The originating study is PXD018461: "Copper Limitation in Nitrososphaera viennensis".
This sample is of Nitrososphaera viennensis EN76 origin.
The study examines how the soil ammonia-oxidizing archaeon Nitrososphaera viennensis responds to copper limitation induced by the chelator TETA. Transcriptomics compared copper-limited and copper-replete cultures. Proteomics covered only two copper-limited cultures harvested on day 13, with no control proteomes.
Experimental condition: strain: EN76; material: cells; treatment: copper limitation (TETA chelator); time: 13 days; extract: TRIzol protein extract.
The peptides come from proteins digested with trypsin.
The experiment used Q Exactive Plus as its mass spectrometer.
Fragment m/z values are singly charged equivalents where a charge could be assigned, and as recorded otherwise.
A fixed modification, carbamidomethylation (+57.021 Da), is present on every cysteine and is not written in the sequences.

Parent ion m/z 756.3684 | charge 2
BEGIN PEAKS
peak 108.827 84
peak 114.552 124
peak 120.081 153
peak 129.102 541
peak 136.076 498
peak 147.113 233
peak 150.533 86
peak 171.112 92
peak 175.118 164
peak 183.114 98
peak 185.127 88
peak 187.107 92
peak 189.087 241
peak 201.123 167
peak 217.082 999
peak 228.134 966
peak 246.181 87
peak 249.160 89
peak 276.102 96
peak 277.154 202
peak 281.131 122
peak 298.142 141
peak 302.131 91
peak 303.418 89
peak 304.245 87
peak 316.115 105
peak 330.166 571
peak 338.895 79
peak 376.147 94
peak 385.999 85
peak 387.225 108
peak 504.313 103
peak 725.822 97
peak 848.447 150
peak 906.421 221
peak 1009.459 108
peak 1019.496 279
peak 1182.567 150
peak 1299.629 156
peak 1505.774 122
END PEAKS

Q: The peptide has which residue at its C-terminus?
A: Lysine, written K.

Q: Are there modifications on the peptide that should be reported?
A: No.

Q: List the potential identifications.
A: SELYLEEAEMAVK [almost certain]

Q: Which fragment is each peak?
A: b2 = 217.082 | b3 = 330.166 | y1-H2O = 129.102 | immonium Y = 136.076 | y9 = 1019.496 | a2 = 189.087 | y1 = 147.113 | y8 = 906.421 | int(LY) = 277.154 | y10 = 1182.567 | int(AV) = 171.112 | int(LY-CO) = 249.160 | y2 = 246.181

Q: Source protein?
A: Uncharacterized protein (NVIE_013660, A0A060HJZ5), residues 315 to 327.

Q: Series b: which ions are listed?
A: b2 and b3.

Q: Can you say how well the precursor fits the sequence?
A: The deviation from the calculated m/z of 756.3685 is -0.2 ppm.